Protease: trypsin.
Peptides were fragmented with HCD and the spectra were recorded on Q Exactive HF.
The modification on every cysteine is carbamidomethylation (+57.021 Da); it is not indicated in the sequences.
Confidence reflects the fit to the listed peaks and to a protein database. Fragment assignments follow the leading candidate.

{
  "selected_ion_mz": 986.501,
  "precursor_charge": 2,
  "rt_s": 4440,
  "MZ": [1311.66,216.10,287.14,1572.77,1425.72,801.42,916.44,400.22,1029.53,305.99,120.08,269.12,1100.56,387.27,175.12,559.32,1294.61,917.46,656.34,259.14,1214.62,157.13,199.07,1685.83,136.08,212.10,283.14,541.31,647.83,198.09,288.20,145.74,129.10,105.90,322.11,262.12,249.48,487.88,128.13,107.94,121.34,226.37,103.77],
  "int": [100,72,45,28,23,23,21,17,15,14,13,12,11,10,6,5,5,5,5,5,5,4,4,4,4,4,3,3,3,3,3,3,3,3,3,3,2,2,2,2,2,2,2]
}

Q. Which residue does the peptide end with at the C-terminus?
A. Arginine [R].

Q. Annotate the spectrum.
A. 175.12: y1 +R | 288.20: y2 +L | 387.27: y3 +V | 559.32: y5 +GD | 801.42: y7 +NQ | 916.44: y8 +D | 1029.53: y9 +I | 1100.56: y10 +A | 1214.62: y11 +N | 1311.66: y12 +P | 656.34: y12++ | 1425.72: y13 +N | 1572.77: y14 +F | 216.10: b2 +NT | 287.14: b3 +A | 400.22: b4 +I | 541.31: y5-H2O | 647.83: y12-NH3++ | 198.09: b2-H2O | 199.07: b2-NH3 | 269.12: b3-H2O | 259.14: a3 | 212.10: internal NP | 262.12: internal FN | 283.14: internal PNA | 120.08: immonium F

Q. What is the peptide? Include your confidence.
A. NTAIFNPNAIDNQGDVLR (prob. 99%)

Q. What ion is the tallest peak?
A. The signal at m/z 1311.66 corresponds to y12, namely the last 12 residues (PNAIDNQGDVLR), charge 1+.

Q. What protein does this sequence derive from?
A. Proline iminopeptidase (PIP), S33 family (CD630_19970, Q187V8), residues 242 to 259.

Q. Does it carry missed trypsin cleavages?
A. It has none.